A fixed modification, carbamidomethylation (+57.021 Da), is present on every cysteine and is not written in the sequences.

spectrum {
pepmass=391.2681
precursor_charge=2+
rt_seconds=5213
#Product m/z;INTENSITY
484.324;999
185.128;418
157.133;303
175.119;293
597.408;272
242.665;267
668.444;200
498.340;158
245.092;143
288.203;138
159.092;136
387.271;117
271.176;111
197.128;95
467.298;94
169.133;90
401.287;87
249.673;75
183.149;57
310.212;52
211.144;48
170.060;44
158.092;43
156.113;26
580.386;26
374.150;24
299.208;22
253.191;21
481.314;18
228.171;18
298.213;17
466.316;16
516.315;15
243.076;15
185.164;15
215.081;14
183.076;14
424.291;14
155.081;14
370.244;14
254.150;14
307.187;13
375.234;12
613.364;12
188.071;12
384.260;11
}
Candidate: LALPVLR
Posterior probability: 99%
Modified residues: none
Precursor error: -0.7 ppm
Intensity explained: 80%
Backbone bonds with an ion: 6 of 6
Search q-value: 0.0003
Protein match: Transcriptional regulator, putative (SPO0068, Q5LWM5)
Protein's organism: Ruegeria pomeroyi
Measured neutral mass: 780.522 Da
Stretches of unproven order: none
Peak labels: 157.13 a2 | 158.09 y1-NH3 | 169.13 int PV-CO | 175.12 y1 | 183.15 int LP-CO | 185.13 b2 | 197.13 int PV | 211.14 int LP | 242.67 y4^2+ | 271.18 y2-NH3 | 288.20 y2 | 298.21 b3 | 299.21 y5^2+ | 310.21 int LPV | 370.24 y3-NH3 | 387.27 y3 | 466.32 y4-H2O | 467.30 y4-NH3 | 484.32 y4 | 580.39 y5-NH3 | 597.41 y5 | 668.44 y6

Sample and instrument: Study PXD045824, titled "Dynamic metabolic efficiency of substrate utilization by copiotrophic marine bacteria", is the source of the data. The study covers Alteromonas macleodii and Ruegeria pomeroyi DSS-3. Recorded for this sample: strain: DSS-3; material: cells; medium: glucose + acetate. The peptides come from proteins digested with trypsin. Note that the instrument was Orbitrap Fusion.